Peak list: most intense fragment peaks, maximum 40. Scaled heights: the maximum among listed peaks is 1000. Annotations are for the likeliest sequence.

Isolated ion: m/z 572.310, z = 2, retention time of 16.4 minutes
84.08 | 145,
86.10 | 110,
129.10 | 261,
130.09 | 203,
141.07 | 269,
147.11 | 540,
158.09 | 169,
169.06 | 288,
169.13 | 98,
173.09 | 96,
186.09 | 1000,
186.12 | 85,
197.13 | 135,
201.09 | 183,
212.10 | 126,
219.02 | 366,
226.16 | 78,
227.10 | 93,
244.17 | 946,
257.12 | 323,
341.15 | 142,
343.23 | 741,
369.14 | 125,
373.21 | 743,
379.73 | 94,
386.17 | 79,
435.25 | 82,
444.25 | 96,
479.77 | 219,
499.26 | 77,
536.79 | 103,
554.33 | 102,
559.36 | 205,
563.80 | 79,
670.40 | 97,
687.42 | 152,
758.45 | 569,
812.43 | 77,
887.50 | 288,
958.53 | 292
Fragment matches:
mz,ion
147.11,y1 +K
559.36,y4 +K[Carbamidomethyl]NI
687.42,y5 +Q
758.45,y6 +A
379.73,y6++
887.50,y7 +E
444.25,y7++
958.53,y8 +A
479.77,y8++
536.79,y9++ +N
186.09,b2 +AN
257.12,b3 +A
386.17,b4 +E
499.26,b9++
129.10,y1-H2O
130.09,y1-NH3
670.40,y5-NH3
435.25,y7-H2O++
169.06,b2-NH3
369.14,b4-NH3
158.09,a2
563.80,precursor-NH3++
173.09,int AE-CO
201.09,int AE
84.08,K-NH3 immonium
86.10,L/I immonium
Putative peptide: ANAEAQK[Carbamidomethyl]NIK (favoured, 70%)
Observed mass: 1142.605 Da

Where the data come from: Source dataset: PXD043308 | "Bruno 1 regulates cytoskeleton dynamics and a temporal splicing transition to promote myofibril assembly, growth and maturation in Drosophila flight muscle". Organism of origin: Drosophila melanogaster. The sample: material: flight muscle. The protease used was trypsin. Note that the data were acquired on Q Exactive HF with HCD fragmentation.